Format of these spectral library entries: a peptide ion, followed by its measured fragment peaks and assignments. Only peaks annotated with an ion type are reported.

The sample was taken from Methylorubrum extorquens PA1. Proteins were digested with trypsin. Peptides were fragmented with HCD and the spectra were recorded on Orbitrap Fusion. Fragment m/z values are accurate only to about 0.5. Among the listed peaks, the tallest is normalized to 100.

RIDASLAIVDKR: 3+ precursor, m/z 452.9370
175.12 45 y1
259.36 33 y4^2
303.15 100 y2
368.17 73 b3-NH3
418.37 35 y3
456.25 16 b4
517.28 40 y4
543.27 69 b5
630.45 45 y5
631.43 22 y5 isotope
638.39 34 b6-H2O
656.42 66 b6
657.29 22 b6 isotope
701.45 36 y6
702.42 16 y6 isotope
727.50 94 b7
728.36 29 b7 isotope
Conf.: near certain, 99%

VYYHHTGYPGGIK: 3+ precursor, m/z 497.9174
110.20 7 immonium H
136.17 100 immonium Y
147.14 17 y1
235.17 56 a2
263.03 10 b2
299.28 7 y3-H2O
374.12 8 y4
456.46 30 y9-H2O^2
465.15 43 y9^2 or y12^3
471.32 40 y5
472.26 12 y5 isotope
524.84 11 y10-H2O^2
533.82 41 y10^2
615.43 45 y11^2
634.48 8 y6
691.39 23 y7
697.00 46 y12^2
792.47 31 y8
793.55 18 y8 isotope
911.49 11 y9-H2O
929.52 46 y9
930.65 14 y9 isotope
Conf.: near certain, 99%

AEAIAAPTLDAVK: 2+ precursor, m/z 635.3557
173.08 16 a2
201.12 84 b2
272.09 100 b3
385.23 24 b4
545.39 17 y5
743.46 67 y7
744.46 17 y7 isotope
814.65 48 y8
885.60 81 y9
886.71 16 y9 isotope
1069.67 24 y11
Conf.: near certain, 99%